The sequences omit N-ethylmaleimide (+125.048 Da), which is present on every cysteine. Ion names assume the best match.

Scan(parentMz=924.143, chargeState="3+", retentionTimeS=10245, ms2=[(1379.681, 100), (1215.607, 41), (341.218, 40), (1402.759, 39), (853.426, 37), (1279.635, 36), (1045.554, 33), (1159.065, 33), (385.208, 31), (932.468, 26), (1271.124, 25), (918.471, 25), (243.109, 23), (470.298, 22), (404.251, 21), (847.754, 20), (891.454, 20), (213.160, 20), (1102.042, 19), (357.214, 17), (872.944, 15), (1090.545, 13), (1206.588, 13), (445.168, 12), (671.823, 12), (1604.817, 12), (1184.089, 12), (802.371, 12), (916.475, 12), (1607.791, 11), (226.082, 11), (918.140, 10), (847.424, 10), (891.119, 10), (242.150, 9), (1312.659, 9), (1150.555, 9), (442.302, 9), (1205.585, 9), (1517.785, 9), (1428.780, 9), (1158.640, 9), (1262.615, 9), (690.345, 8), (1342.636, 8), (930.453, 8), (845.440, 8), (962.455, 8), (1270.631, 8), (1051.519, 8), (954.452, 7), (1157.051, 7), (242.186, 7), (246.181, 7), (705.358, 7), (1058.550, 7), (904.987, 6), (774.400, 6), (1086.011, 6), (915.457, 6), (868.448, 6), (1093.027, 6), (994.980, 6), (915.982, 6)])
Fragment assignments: 213.16 [b2] | 242.15 [int IQ] | 246.18 [y2] | 341.22 [b3] | 404.25 [y4] | 671.82 [y11++] | 705.36 [y6] | 853.43 [y21+++] | 872.94 [y14++] | 891.12 [y22+++] | 891.45 [y22+++ iso1] | 904.99 [b15++] | 918.14 [p-H2O+++] | 918.47 [p-NH3+++] | 930.45 [y15++] | 962.46 [y8] | 994.98 [y16++] | 1051.52 [y17++] | 1090.55 [y9] | 1102.04 [y18++] | 1150.56 [y19-NH3++] | 1159.07 [y19++] | 1184.09 [b19++] | 1205.59 [y10] | 1206.59 [y10 iso1] | 1215.61 [y20++] | 1270.63 [y21-H2O++] | 1271.12 [y21-NH3++] | 1279.64 [y21++] | 1312.66 [b22++] | 1342.64 [y11] | 1428.78 [b12]
Possible sequences:
1. VIQLNTLEDRFVHDKQEWDSAVK	very high, 99%
PTMs: none
Monoisotopic mass: 2769.4086 Da
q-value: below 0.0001
Residues whose order the peaks leave open: R10-V12, Q16-E17, W18-D19, S20-A21
Further peaks fit a co-eluting peptide: IKDIPNTLSSFEDLTR, 2+, precursor 924.99. Ions: 242.19 [b2] | 357.21 [b3] | 470.30 [b4] | 954.45 [y8] | 1379.68 [y12] | 1607.79 [y14]

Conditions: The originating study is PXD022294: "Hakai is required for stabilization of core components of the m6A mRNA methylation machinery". Taxonomy: Drosophila melanogaster. Sample conditions: strain: S2R+; material: cells; genotype: control knockdown (lacZ dsRNA). Digested with trypsin. Measured on Q Exactive Plus (HCD).